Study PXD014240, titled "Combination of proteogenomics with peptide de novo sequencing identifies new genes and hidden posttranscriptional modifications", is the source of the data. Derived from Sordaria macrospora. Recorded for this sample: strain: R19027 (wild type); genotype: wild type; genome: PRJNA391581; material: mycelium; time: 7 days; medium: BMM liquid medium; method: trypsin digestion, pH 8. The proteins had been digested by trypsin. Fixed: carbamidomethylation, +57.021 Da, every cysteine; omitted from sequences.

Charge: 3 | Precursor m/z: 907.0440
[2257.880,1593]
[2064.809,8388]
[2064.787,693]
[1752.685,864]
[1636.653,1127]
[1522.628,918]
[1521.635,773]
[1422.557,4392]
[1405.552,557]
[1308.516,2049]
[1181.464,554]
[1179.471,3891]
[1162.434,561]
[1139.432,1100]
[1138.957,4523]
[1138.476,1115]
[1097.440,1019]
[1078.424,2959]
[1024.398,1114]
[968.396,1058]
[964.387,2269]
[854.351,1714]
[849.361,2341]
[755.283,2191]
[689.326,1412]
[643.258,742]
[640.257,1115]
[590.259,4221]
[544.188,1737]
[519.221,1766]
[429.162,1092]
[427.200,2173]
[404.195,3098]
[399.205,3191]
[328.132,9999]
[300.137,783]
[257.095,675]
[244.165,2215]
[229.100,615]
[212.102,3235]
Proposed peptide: CIAVPNPSEDDVNETNDCVADCPK, very high
Molecular formula: C108H171N31O45S3 | Explained intensity: 62% | Bond coverage: 14 of 23 | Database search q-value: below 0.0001 | Organism: Sordaria macrospora | Precursor neutral mass: 2718.110 Da | Order not shown by the fragments: C1-N6, P7-D10, P23-K24
Fragment ions: 2064.809 -> y18, 1422.557 -> y12, 590.259 -> y5, 1179.471 -> y10, 212.102 -> internal PN, 404.195 -> y3, 1078.424 -> y9, 849.361 -> y7, 964.387 -> y8, 244.165 -> y2, 1308.516 -> y11, 519.221 -> y4, 544.188 -> internal PSEDD, 2257.880 -> y20-18, 689.326 -> y6, 1636.653 -> y14, 640.257 -> internal PNPSED, 1024.398 -> y18-17^2+, 429.162 -> internal PSED, 1522.628 -> b14-18, 1521.635 -> y13, 643.258 -> internal PSEDDV, 1162.434 -> y10-17, 1181.464 -> b11-17